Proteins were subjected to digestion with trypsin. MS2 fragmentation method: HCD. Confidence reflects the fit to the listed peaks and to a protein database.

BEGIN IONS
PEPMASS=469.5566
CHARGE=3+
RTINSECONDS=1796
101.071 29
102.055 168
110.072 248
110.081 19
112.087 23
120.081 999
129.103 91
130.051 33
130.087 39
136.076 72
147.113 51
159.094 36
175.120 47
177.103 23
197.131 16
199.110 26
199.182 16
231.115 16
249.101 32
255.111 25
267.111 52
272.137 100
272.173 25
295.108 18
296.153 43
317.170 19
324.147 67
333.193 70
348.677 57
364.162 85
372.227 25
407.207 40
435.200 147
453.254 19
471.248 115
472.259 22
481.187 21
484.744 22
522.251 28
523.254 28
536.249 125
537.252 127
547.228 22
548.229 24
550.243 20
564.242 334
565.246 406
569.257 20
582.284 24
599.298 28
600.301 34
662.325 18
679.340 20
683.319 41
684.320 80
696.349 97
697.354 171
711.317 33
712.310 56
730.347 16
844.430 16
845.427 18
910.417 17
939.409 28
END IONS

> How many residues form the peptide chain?
10 residues long.

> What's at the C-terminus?
K (lysine).

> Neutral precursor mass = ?
Applying (m/z − 1.00728) × 3 yields 1405.648 Da.

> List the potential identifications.
1. RDYEFPEHWK 0.99

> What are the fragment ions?
- imm. E, 102.055
- imm. H, 110.072
- imm. R-NH3, 112.087
- imm. F, 120.081
- y1-H2O, 129.103
- y1-NH3, 130.087
- imm. Y, 136.076
- y1, 147.113
- imm. W, 159.094
- EH-H2O internal, 249.101
- b2-NH3, 255.111
- EH internal, 267.111
- b2, 272.137
- HW-CO internal, 296.153
- HW internal, 324.147
- y2, 333.193
- y5^2, 348.677
- PEH internal, 364.162
- a3, 407.207
- b3, 435.200
- a4, 536.249
- PEHW internal, 550.243
- b4, 564.242
- y4, 599.298
- a5, 683.319
- y5, 696.349
- b5, 711.317

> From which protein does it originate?
Small ribosomal subunit protein mS35 (RSM24, Q03976), residues 290 to 299.

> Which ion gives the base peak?
The signal at m/z 120.081 corresponds to imm. F, namely the immonium ion of phenylalanine.